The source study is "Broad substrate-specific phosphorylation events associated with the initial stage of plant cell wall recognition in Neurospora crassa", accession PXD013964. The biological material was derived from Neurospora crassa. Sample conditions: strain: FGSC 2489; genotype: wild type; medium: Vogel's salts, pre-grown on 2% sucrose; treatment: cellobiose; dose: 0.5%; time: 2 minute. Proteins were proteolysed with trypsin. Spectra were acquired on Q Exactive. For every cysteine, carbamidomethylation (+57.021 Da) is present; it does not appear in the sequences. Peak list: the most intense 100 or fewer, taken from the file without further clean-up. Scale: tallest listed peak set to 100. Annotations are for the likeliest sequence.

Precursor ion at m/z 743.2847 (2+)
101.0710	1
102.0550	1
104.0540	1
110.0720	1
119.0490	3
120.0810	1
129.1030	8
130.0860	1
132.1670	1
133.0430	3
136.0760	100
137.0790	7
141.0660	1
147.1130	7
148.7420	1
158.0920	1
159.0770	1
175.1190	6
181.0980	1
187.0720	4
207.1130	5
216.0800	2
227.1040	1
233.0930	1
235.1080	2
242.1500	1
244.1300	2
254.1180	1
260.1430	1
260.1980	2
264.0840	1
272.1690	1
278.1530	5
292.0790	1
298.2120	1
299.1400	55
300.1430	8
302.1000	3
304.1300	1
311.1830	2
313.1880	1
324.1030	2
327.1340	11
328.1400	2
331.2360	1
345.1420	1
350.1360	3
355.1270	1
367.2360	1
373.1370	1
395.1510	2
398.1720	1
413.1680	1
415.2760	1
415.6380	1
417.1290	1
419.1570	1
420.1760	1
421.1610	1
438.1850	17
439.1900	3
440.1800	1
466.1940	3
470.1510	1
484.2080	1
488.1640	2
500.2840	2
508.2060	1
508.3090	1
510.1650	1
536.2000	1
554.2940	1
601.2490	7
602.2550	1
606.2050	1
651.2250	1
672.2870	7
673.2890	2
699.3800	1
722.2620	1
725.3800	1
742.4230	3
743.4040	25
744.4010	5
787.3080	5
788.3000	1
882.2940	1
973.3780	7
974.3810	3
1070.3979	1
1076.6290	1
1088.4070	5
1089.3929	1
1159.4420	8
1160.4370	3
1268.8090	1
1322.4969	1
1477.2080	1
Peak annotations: 147.1130 is y1; 278.1530 is y2; 438.1850 is y3; 601.2490 is y4; 672.2870 is y5; 787.3080 is y6; 973.3780 is y8; 1088.4070 is y9; 1159.4420 is y10; 1322.4969 is y11; 327.1340 is b2; 398.1720 is b3; 129.1030 is y1-H2O; 130.0860 is y1-NH3; 260.1430 is y2-H2O; 420.1760 is y3-H2O; 421.1610 is y3-NH3; 1070.3979 is y9-H2O; 299.1400 is a2; 159.0770 is AD-CO internal; 187.0720 is AD internal; 207.1130 is YA-CO internal; 235.1080 is YA internal; 264.0840 is CM-CO internal; 292.0790 is CM internal; 302.1000 is DGE internal; 324.1030 is YC internal; 350.1360 is YAD internal; 373.1370 is ADGE internal; 417.1290 is DGED internal; 510.1650 is DAYC internal; 102.0550 is immonium E; 104.0540 is immonium M; 133.0430 is immonium C(cam); 136.0760 is immonium Y; 137.0790 is immonium Y isotope; 300.1430 is a2 isotope; 328.1400 is b2 isotope; 439.1900 is y3 isotope; 602.2550 is y4 isotope; 673.2890 is y5 isotope; 974.3810 is y8 isotope; 1160.4370 is y10 isotope
Top hit: YYADGEDAYCMK
Match probability: 0.99
Modifications: only the fixed ones | Molecular formula: C64H88N14O23S2 | Explained intensity: 77% | Backbone bonds with an ion: 10 of 11 | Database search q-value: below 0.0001 | Protein: N-acetyltransferase complex ARD1 subunit (NCU08944, V5IM13) | Organism: Neurospora crassa | Neutral mass: 1484.555 Da | Residues whose order the peaks leave open: G5-E6